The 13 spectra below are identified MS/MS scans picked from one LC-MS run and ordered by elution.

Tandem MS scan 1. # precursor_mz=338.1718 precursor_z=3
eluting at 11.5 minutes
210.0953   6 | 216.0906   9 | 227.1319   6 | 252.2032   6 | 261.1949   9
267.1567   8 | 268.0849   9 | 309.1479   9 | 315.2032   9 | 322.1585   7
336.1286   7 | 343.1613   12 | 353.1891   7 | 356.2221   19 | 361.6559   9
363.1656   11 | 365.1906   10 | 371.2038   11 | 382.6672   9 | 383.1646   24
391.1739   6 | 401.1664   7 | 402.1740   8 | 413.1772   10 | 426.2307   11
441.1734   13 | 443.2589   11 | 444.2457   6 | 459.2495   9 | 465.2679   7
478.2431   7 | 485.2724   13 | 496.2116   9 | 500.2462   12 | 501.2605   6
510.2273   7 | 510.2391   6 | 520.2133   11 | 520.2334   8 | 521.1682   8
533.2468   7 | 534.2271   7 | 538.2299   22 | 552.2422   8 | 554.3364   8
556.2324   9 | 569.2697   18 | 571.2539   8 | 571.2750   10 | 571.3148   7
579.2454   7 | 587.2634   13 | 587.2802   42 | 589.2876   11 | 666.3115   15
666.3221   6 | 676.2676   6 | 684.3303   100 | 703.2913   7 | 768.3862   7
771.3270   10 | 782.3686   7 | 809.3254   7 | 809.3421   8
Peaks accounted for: y3 +SHK = 371.20 | y4 +E = 500.25 | y5 +S = 587.28 | y6 +P = 684.33 | b4 = 426.23 | y3-H2O = 353.19 | y5-H2O = 569.27 | y6-H2O = 666.32 | y7-NH3++ = 391.17 | internal PSES = 401.17 | internal SESH = 441.17
Peptide candidates: {"ITNPSESHK": "fairly high"}
Formula: C42H69N13O16 | Precursor error: -4.9 ppm | From protein: DUF11 domain-containing protein (NEF87_004105, A0ABY6HWE5)

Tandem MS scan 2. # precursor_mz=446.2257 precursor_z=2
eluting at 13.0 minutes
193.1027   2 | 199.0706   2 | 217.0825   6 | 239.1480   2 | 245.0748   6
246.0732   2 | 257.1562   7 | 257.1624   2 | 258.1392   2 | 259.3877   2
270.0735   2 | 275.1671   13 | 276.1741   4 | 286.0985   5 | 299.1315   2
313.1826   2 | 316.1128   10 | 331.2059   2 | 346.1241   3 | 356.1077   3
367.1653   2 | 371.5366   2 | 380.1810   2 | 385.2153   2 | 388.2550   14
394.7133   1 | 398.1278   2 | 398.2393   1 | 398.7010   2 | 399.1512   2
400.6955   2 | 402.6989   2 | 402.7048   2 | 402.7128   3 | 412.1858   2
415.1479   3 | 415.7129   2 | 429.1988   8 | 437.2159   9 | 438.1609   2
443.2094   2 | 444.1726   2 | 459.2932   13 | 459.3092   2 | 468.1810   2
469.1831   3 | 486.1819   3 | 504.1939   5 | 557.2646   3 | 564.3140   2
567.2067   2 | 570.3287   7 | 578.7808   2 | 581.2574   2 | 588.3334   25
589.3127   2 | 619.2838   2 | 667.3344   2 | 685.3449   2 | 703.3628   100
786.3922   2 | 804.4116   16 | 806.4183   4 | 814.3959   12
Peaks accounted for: y2 +QK = 275.17 | y3 +I = 388.26 | y4 +A = 459.29 | y5 +E = 588.33 | y6 +D = 703.36 | y7 +T = 804.41 | y7++ = 402.70 | b5 = 504.19 | y2-H2O = 257.16 | y5-H2O = 570.33 | y6-H2O = 685.34 | y7-H2O = 786.39 | b3-H2O = 286.10 | b4-H2O = 415.15 | b5-H2O = 486.18 | p-H2O++ = 437.22 | internal TD-H2O = 199.07 | internal TD = 217.08 | internal DE = 245.07 | internal DEA = 316.11 | internal TDE = 346.12 | internal DEAI = 429.20
Peptide candidates: {"STDEAIQK": "high"}
Formula: C36H62N10O16 | Precursor error: +2.6 ppm | From protein: Branched-chain-amino-acid transaminase (NEF87_001447, A0ABY6HQJ4)

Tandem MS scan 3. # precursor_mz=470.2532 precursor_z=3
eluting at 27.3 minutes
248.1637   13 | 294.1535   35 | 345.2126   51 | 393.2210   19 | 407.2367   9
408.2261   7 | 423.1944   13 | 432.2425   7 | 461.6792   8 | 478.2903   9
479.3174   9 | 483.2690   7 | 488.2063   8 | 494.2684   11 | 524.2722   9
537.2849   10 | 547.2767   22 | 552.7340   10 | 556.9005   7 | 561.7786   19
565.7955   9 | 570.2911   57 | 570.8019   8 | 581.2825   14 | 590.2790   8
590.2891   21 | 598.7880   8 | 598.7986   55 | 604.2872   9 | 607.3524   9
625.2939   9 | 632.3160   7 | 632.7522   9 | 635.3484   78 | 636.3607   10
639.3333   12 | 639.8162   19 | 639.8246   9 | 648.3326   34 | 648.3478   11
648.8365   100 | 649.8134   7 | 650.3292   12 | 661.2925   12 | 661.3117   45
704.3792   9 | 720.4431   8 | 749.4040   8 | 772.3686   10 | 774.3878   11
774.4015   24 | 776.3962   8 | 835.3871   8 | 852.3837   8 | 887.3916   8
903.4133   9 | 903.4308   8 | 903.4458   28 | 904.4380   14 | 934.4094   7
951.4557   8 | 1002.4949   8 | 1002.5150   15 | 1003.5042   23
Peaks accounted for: y2 +TK = 248.16 | y3 +P = 345.21 | y5 +SD = 547.28 | y6 +N = 661.31 | y7 +L = 774.40 | y8 +E = 903.45 | y9 +V = 1002.52 | y10++ +H = 570.29 | y11++ +G = 598.80 | y12++ +V = 648.33 | b4 = 407.24 | b6 +VE = 635.35 | y10-NH3++ = 561.78 | y11-NH3++ = 590.29 | y12-H2O++ = 639.33 | y12-NH3++ = 639.82 | a6 = 607.35
Peptide candidates: {"IVGHVELNSDPTK": "high"}
Formula: C61H101N17O21 | Precursor error: +1.4 ppm | From protein: Phosphoribosylformylglycinamidine cyclo-ligase (NEF87_003997, A0ABY6HXX3)

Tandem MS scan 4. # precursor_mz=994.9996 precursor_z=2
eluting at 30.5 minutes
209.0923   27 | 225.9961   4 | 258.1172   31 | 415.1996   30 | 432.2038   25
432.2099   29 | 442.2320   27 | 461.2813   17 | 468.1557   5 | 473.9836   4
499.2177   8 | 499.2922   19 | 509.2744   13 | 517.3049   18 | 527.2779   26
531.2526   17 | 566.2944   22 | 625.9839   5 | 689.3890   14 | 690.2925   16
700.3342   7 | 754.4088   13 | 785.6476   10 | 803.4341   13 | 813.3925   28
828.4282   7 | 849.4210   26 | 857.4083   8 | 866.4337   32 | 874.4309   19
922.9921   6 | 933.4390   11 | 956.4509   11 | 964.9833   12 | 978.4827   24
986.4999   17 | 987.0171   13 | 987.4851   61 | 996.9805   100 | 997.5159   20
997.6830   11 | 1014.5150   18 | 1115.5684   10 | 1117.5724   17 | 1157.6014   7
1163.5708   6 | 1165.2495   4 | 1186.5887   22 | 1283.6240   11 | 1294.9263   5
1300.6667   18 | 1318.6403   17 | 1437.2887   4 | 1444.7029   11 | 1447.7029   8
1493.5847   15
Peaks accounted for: y7 = 689.39 | y10 +TSH = 1014.52 | y11 +T = 1115.57 | y12 +A = 1186.59 | y13 +N = 1300.67 | y15 +GS = 1444.70 | y18++ +SSI = 866.43 | b5 = 432.21 | b10 = 874.43 | b13 +TTS = 1163.57 | b19++ = 857.41 | y13-NH3 = 1283.62 | b6-H2O = 527.28 | b18-NH3++ = 813.39 | p-NH3++ = 986.50
Peptide candidates: {"SGLSSIGSNATTSHTGALAEK": "high"}
Formula: C81H137N25O33 | Precursor error: +1.8 ppm | From protein: Acetate--CoA ligase [ADP-forming] I subunit alpha (NEF87_000598, A0ABY6HLY8)

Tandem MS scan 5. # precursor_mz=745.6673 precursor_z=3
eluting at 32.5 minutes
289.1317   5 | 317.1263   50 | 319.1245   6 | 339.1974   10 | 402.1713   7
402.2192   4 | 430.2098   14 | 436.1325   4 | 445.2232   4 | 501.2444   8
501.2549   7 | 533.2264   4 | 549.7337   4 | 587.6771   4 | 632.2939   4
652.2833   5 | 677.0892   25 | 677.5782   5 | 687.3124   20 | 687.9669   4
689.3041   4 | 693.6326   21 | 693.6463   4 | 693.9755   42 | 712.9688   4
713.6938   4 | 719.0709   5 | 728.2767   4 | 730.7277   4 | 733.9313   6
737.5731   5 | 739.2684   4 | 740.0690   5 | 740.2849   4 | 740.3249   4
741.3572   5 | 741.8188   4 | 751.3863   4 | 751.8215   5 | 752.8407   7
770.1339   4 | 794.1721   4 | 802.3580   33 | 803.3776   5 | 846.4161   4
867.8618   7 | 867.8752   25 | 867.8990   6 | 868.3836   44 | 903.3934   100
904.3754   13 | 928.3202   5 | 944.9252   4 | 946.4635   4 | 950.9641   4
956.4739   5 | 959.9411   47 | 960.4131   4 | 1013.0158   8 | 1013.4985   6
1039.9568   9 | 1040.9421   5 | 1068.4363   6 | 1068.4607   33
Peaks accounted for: y13++ = 687.31 | y14++ +E = 751.82 | y15++ +T = 802.36 | y16++ +M = 867.88 | y17++ +A = 903.39 | y18++ +I = 959.94 | y19++ +C(+57.02) = 1039.96 | y19+++ = 693.63 | y20++ +G = 1068.46 | b3 +VGC(+57.02) = 317.13 | b4 +I = 430.21 | b5 +A = 501.24 | b6 +M = 632.29 | a3 = 289.13 | a4 = 402.22 | y16++ iso1 = 868.38
Peptide candidates: {"VGC(+57.02)IAMTEANHGSDTVNMEAK": "fairly high"}
Formula: C89H147N27O34S3 | Precursor error: +1.6 ppm | From protein: Crotonobetainyl-CoA reductase (NEF87_000713, A0ABY6HLN8)

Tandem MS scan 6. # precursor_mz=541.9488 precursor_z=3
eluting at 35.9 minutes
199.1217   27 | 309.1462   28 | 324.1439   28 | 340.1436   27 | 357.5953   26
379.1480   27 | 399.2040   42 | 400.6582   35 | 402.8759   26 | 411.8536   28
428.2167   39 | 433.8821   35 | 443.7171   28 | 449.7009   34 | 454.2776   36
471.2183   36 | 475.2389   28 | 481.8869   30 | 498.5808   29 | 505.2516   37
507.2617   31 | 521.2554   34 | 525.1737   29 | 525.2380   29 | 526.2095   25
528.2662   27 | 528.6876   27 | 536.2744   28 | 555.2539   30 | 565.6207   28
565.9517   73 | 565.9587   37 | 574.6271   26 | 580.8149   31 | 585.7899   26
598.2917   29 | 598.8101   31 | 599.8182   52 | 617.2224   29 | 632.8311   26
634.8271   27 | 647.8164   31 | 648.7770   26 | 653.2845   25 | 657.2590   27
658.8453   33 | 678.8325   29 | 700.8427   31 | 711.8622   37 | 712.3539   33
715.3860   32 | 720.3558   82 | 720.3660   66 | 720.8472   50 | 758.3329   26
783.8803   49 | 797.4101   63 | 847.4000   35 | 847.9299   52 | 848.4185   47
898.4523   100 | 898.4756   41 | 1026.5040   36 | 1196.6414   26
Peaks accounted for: y4 = 454.28 | y7 +DID = 797.41 | y7++ = 399.20 | y8 +T = 898.45 | y9 +Q = 1026.50 | y11 +GL = 1196.64 | y11++ = 598.81 | y13++ +NE = 720.36 | b4 = 428.22 | y9-NH3++ = 505.25 | p-NH3+++ = 536.27
Peptide candidates: {"AINEGLQTDIDHAVK": "fairly high"}
Formula: C69H114N20O25 | Precursor error: -1.1 ppm | From protein: 3-hydroxypropionyl-coenzyme A dehydratase (NEF87_002967, A0ABY6HT37)

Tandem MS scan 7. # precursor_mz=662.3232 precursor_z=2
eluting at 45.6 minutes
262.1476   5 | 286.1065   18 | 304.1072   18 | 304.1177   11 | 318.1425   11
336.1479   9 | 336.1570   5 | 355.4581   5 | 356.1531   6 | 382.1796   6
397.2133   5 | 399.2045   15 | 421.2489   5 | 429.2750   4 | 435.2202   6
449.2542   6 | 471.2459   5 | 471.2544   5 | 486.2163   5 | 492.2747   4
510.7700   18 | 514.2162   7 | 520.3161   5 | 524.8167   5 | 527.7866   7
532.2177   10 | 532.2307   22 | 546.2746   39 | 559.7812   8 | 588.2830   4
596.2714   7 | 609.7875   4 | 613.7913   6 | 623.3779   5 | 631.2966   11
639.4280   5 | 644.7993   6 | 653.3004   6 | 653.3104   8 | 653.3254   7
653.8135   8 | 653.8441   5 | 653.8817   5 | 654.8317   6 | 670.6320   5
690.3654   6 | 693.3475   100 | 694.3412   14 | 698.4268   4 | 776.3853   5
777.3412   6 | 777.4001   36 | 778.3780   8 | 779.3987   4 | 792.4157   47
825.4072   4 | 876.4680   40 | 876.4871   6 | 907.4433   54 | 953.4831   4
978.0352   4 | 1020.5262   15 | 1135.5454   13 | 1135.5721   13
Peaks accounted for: y2 +SR = 262.15 | y3 +H = 399.20 | y4 +F = 546.27 | y5 +F = 693.35 | y6 +V = 792.42 | y7 +D = 907.44 | y8 +L = 1020.53 | y8++ = 510.77 | y9 +D = 1135.55 | b3 +STD = 304.12 | b5 +LD = 532.23 | b6 +V = 631.30 | y3-NH3 = 382.18 | y10-H2O++ = 609.79 | b3-H2O = 286.11 | b5-H2O = 514.22 | p-H2O++ = 653.31 | p-NH3++ = 653.81
Peptide candidates: {"STDLDVFFHSR": "high"}
Formula: C59H86N16O19 | Precursor error: +4.8 ppm | From protein: Acetate--CoA ligase [ADP-forming] I subunit alpha (NEF87_000598, A0ABY6HLY8)

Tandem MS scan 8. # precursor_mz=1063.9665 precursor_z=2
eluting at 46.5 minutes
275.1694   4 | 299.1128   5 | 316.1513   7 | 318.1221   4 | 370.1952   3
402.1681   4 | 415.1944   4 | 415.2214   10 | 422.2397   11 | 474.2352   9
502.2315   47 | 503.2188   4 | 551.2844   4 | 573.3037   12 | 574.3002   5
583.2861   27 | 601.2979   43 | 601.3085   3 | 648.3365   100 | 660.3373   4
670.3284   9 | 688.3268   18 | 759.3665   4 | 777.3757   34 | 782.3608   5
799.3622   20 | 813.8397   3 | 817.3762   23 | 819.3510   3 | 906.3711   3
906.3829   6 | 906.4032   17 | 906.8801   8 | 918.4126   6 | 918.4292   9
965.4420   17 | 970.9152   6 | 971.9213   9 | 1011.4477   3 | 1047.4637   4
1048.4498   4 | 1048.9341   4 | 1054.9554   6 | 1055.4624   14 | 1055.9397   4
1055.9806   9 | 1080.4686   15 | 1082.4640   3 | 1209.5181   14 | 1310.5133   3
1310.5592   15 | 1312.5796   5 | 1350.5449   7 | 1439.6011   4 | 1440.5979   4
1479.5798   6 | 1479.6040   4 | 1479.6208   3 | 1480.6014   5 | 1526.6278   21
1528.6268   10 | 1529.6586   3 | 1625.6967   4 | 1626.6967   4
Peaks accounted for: y2 +QK = 275.17 | y3 +F = 422.24 | y4 +E = 551.28 | y5 +P = 648.34 | y6 +E = 777.38 | y8 +GM = 965.44 | y9 +D = 1080.47 | y10 +E = 1209.52 | y11 +T = 1310.56 | y12 +E = 1439.60 | y13 +S = 1526.63 | y14 +V = 1625.70 | y15++ +W = 906.40 | y16++ +E = 970.92 | b3 +SVE = 316.15 | b4 +W = 502.23 | b5 +V = 601.30 | b6 +S = 688.33 | b7 +E = 817.38 | b8 +T = 918.41 | b9 +E = 1047.46 | b12 +DGM = 1350.54 | b13 +E = 1479.60 | y6-H2O = 759.37 | y17-H2O++ = 1011.45 | b5-H2O = 583.29 | b6-H2O = 670.33 | b7-H2O = 799.36 | a4 = 474.24 | a5 = 573.30 | a6 = 660.34 | p-H2O++ = 1054.96 | p-NH3++ = 1055.46 | y12 iso1 = 1440.60 | b13 iso1 = 1480.60 | y14 iso1 = 1626.70
Peptide candidates: {"SVEWVSETEDGMEPEFQK": "high"}
Formula: C92H135N21O35S | Precursor error: +1.6 ppm | From protein: DUF11 domain-containing protein (NEF87_004105, A0ABY6HWE5)

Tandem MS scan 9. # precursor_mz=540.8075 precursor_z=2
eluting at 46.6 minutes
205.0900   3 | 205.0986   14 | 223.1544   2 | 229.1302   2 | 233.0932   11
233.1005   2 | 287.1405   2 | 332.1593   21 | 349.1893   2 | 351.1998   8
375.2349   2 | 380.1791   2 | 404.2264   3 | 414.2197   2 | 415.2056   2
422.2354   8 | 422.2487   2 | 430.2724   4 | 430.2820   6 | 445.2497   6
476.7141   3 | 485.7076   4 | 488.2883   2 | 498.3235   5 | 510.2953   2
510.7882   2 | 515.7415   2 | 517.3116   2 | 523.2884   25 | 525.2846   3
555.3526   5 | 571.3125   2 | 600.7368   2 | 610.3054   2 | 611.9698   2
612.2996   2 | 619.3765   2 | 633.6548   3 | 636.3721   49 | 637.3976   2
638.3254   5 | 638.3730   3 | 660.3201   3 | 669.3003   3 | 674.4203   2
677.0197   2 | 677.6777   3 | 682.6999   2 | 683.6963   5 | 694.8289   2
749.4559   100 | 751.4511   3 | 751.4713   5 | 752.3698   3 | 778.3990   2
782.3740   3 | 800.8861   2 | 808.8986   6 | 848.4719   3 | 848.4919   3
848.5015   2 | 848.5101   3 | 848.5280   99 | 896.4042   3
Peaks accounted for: y3 +GFK = 351.20 | y4 +A = 422.24 | y5 +T = 523.29 | y6 +I = 636.37 | y7 +I = 749.46 | y7++ = 375.23 | y8 +V = 848.53 | b2 +TM = 233.09 | b3 +V = 332.16 | b4 +I = 445.25 | y4-H2O = 404.23 | a2 = 205.10
Peptide candidates: {"TMVIITAGFK": "high"}
Formula: C50H85N11O13S | Precursor error: -4.1 ppm | From protein: Acetate--CoA ligase [ADP-forming] I (NEF87_001703, A0ABY6HPG9)

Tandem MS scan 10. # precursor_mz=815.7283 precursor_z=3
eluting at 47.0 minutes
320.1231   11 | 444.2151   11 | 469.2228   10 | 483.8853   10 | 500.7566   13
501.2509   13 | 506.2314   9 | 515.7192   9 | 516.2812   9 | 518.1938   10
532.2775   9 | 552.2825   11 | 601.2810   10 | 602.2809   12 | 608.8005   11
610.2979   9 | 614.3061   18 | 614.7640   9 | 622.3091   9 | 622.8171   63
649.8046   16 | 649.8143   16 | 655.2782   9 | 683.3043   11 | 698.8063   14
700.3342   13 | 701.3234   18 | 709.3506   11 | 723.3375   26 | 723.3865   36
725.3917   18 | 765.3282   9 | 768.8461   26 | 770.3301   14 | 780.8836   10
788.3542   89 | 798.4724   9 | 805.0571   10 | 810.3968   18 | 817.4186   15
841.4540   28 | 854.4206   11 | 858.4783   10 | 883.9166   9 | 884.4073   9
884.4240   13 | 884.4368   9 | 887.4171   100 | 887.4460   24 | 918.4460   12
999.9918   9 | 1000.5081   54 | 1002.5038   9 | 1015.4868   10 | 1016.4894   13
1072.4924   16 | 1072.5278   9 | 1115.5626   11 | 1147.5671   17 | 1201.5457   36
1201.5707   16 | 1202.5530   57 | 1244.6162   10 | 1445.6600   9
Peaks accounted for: y6 = 701.32 | y7 +S = 788.35 | y8 +V = 887.42 | y8++ = 444.22 | y9 +L = 1000.51 | y9++ = 500.76 | y10 +F = 1147.57 | y11 +P = 1244.62 | y11++ = 622.82 | y16++ = 918.45 | b5 = 610.30 | b6 +I = 723.39 | b8 +YE = 1015.49 | b9 +G = 1072.49 | b10 +E = 1201.55 | b10++ = 601.28 | b11++ +P = 649.80 | b12 +F = 1445.66 | b12++ = 723.34 | y6-H2O = 683.30 | y7-H2O = 770.33 | y11-NH3++ = 614.31
Peptide candidates: {"KGNYFIYEGEPFLVSTNDHSK": "high"}
Formula: C112H161N27O35 | Precursor error: -0.7 ppm | From protein: Translation initiation factor 5A (NEF87_004014, A0ABY6HZ57)

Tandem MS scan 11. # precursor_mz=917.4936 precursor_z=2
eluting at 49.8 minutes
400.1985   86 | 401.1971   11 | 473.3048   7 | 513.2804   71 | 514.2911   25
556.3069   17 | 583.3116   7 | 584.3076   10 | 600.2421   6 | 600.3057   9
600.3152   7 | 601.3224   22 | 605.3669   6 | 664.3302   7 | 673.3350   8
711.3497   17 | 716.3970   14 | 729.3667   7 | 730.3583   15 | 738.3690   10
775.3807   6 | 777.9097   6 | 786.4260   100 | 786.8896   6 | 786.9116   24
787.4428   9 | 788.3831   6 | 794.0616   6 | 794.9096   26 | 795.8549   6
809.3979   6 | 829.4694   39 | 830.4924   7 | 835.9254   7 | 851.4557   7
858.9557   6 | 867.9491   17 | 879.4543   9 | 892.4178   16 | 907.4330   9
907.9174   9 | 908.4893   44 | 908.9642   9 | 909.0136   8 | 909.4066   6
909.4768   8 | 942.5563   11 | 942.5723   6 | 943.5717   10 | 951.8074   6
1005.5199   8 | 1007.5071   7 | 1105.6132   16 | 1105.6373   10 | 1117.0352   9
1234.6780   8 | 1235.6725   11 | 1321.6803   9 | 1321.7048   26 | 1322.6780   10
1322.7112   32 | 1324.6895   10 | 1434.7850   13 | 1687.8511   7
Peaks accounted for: y4 = 473.30 | y6 +NE = 716.40 | y7 +L = 829.47 | y8 +L = 942.56 | y9 +Y = 1105.61 | y10 +E = 1234.68 | y11 +S = 1321.70 | y12 +L = 1434.79 | y13++ +H = 786.43 | y14++ +Y = 867.95 | b3 +VYH = 400.20 | b4 +L = 513.28 | b5 +S = 600.32 | b6 +E = 729.37 | b7 +Y = 892.42 | b8 +L = 1005.52 | b12++ = 738.37 | b13++ +L = 794.91 | b14 +V = 1687.85 | y13-NH3++ = 777.91 | y14-H2O++ = 858.96 | b6-H2O = 711.35 | b14-NH3++ = 835.93 | p-H2O++ = 908.49 | p-NH3++ = 908.96 | y10 iso1 = 1235.67 | y11 iso1 = 1322.71
Peptide candidates: {"VYHLSEYLLNENLVK": "high"}
Formula: C85H132N20O25 | Precursor error: +2.9 ppm | From protein: Dihydromethanophenazine:CoB--CoM heterodisulfide reductase subunit D (NEF87_000687, A0ABY6HLL8)

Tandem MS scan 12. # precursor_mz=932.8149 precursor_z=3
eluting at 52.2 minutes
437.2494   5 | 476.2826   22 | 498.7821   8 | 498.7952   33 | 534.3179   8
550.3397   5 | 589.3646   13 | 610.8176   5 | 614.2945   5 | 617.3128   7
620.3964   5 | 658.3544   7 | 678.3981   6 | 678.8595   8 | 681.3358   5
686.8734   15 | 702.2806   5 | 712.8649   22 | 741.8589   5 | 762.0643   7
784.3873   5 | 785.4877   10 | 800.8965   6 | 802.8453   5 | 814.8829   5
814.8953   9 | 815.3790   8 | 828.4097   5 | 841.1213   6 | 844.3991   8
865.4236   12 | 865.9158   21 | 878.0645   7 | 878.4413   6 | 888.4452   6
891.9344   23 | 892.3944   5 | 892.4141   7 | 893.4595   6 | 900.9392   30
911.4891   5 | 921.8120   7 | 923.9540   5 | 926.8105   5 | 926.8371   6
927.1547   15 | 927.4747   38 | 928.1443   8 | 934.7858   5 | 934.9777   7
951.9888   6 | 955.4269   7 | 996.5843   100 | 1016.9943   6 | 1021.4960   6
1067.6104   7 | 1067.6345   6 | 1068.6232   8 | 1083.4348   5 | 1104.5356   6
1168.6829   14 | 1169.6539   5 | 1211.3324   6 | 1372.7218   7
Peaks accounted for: y4 = 476.28 | y5 +L = 589.36 | y7 +PV = 785.49 | y9 +PN = 996.58 | y9++ = 498.80 | y10 +A = 1067.61 | y10++ = 534.32 | y11 +T = 1168.68 | y12++ +M(+15.99) = 658.35 | y13 +G = 1372.72 | y13++ = 686.87 | y18++ = 951.99 | b4 = 437.25 | b5 +I = 550.34 | b6 +Q = 678.40 | b13++ = 712.86 | b15++ +GM(+15.99) = 814.90 | b16++ +T = 865.42 | b17++ +A = 900.94 | b21++ = 1104.54 | b17-H2O++ = 891.93 | b17-NH3++ = 892.41 | p-CH4SO+++ = 911.49 | p-H2O+++ = 926.81 | p-NH3+++ = 927.15 | y10 iso1 = 1068.62
Peptide candidates: {"LSHVIQDTSLC(+57.02)GLGM(+15.99)TAPNPVLSTLR": "fairly high"}
Formula: C119H202N34O39S2 | Precursor error: -2.9 ppm | From protein: 4Fe-4S ferredoxin-type domain-containing protein (NEF87_001208, A0ABY6HN34)

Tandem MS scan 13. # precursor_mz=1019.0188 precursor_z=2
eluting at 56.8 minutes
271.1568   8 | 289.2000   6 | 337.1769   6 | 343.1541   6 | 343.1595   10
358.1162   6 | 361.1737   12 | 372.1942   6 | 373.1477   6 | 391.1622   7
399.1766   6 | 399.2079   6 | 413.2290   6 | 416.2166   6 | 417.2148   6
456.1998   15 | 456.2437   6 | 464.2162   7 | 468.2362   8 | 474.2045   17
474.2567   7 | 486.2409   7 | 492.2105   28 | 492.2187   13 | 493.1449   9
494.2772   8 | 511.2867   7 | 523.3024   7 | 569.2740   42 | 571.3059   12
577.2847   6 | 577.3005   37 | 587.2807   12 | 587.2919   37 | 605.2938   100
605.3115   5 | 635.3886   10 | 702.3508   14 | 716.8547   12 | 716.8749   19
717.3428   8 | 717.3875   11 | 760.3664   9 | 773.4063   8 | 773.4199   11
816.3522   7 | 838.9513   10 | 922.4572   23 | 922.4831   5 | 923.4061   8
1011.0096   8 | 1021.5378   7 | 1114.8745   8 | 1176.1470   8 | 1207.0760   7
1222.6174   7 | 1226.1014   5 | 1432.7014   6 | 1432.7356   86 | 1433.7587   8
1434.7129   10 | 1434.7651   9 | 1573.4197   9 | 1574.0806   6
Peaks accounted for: y5 = 635.39 | y8 +GDD = 922.46 | y9 +V = 1021.54 | y14 = 1432.74 | y14++ = 716.87 | y15++ +I = 773.42 | y16++ +M = 838.95 | b4 = 361.17 | b5 +M = 492.21 | b6 +I = 605.29 | b7 +P = 702.35 | b4-H2O = 343.16 | b5-H2O = 474.20 | b6-H2O = 587.28 | a5 = 464.22 | a6 = 577.30 | internal STAM = 391.16 | internal MIPG = 399.21 | internal TAMI = 417.21 | internal PGGSIV = 511.29
Peptide candidates: {"TSTAMIPGGSIVGDDIAYLR": "fairly high"}
Formula: C88H145N23O30S | Precursor error: -0.9 ppm | From protein: Phosphoenolpyruvate carboxykinase [GTP] (pckG, A0ABY6HWC6)

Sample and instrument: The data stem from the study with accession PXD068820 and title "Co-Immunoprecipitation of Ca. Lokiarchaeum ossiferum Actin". Taxon: Candidatus Lokiarchaeum ossiferum. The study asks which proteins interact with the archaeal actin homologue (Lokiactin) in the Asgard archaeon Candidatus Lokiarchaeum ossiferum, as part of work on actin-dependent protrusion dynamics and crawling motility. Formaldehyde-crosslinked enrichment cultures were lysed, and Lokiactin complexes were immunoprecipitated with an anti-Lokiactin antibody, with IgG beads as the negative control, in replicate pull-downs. Recorded for this sample: material: formaldehyde-crosslinked cell lysate; treatment: IgG beads (control); extract: immunoprecipitation, on-bead digest. The protein sample was treated with trypsin for digestion. The mass spectrometer used for acquisition was timsTOF HT.